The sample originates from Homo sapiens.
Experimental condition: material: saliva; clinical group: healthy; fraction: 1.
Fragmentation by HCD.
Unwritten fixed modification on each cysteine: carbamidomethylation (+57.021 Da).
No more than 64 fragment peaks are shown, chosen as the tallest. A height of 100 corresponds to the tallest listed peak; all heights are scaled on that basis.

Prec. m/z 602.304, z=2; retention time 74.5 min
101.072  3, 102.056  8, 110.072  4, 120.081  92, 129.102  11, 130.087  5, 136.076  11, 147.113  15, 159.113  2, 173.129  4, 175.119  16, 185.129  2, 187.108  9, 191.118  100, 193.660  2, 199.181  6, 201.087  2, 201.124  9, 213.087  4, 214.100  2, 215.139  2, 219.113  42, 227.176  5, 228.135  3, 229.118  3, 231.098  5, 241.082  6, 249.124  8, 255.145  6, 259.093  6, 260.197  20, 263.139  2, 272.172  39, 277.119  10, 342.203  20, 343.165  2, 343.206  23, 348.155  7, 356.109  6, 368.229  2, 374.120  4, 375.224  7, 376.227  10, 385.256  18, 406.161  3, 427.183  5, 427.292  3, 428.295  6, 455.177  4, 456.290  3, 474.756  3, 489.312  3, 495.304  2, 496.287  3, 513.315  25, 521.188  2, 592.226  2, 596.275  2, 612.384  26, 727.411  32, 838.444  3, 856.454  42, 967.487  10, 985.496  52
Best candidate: AFEEDVQLPR
Estimated confidence: 0.99
Alternatives: -
Mods: none | Chemical formula: C53H82N14O18 | Calculated monoisotopic mass: 1202.5932 Da | Share of listed intensity explained: 74% | Protein match: G-protein coupled receptor family C group 5 member B (GPRC5B, Q9NZH0) | Neutral mass: 1202.593 Da
Annotation:
101.072  3 "immonium Q", 102.056  8 "immonium E", 110.072  4 "none", 120.081  92 "immonium F", 129.102  11 "none", 130.087  5 "none", 136.076  11 "none", 147.113  15 "none", 159.113  2 "none", 173.129  4 "none", 175.119  16 "y1", 185.129  2 "none", 187.108  9 "none", 191.118  100 "a2", 193.660  2 "none", 199.181  6 "none", 201.087  2 "none", 201.124  9 "none", 213.087  4 "none", 214.100  2 "none", 215.139  2 "none", 219.113  42 "b2", 227.176  5 "none", 228.135  3 "VQ internal", 229.118  3 "none", 231.098  5 "EE-CO internal", 241.082  6 "EE-H2O internal", 249.124  8 "FE-CO internal", 255.145  6 "y2-NH3", 259.093  6 "EE internal", 260.197  20 "none", 263.139  2 "none", 272.172  39 "y2", 277.119  10 "FE internal", 342.203  20 "none", 343.165  2 "DVQ internal", 343.206  23 "none", 348.155  7 "b3", 356.109  6 "EED-H2O internal", 368.229  2 "y3-NH3", 374.120  4 "EED internal", 375.224  7 "none", 376.227  10 "none", 385.256  18 "y3", 406.161  3 "FEE internal", 427.183  5 "none", 427.292  3 "none", 428.295  6 "none", 455.177  4 "none", 456.290  3 "none", 474.756  3 "none", 489.312  3 "none", 495.304  2 "y4-H2O", 496.287  3 "y4-NH3", 513.315  25 "y4", 521.188  2 "FEED internal", 592.226  2 "b5", 596.275  2 "none", 612.384  26 "y5", 727.411  32 "y6", 838.444  3 "y7-H2O", 856.454  42 "y7", 967.487  10 "y8-H2O", 985.496  52 "y8"